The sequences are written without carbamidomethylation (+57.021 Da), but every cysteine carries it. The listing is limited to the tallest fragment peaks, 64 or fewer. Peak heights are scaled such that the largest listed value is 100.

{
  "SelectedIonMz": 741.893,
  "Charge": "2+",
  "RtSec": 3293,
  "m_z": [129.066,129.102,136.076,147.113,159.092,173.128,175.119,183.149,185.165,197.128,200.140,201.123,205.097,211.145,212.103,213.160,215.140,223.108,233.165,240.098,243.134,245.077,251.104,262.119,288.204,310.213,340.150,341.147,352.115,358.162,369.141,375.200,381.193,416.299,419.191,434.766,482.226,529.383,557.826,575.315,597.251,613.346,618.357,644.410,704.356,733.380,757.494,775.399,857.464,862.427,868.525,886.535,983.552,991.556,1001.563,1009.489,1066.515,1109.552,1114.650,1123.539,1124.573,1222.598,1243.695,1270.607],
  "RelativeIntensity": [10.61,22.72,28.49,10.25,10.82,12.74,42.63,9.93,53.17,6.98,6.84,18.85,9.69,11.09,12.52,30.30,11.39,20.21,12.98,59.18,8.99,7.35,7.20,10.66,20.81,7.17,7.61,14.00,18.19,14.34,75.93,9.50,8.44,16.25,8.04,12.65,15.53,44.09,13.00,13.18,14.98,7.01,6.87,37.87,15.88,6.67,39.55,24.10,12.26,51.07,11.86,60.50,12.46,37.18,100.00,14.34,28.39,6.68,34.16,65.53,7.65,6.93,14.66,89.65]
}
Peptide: IVFGGFSAESLAER, probability 0.90
PTMs: none
Calculated monoisotopic mass: 1481.7514 Da
Bond coverage: 10 of 13
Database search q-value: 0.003
Observed mass: 1481.771 Da
Residues the ladder does not order: I1-V2, S10-L11, A12-E13
Peak labels: y1 175.119 | a2 185.165 | b2 213.160 | internal FGG 262.119 | y3 375.200 | y5 575.315 | y6 704.356 | y7 775.399 | y8 862.427 | y9 1009.489 | y10 1066.515 | y11 1123.539 | y12 1270.607

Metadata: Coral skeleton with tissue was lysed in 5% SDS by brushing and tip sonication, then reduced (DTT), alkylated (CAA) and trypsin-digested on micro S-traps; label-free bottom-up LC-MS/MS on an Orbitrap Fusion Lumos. The sample: organism: Colpophyllia natans; material: coral nubbin (tissue with skeleton). Proteolysis: trypsin. Spectrometer: Orbitrap Fusion Lumos.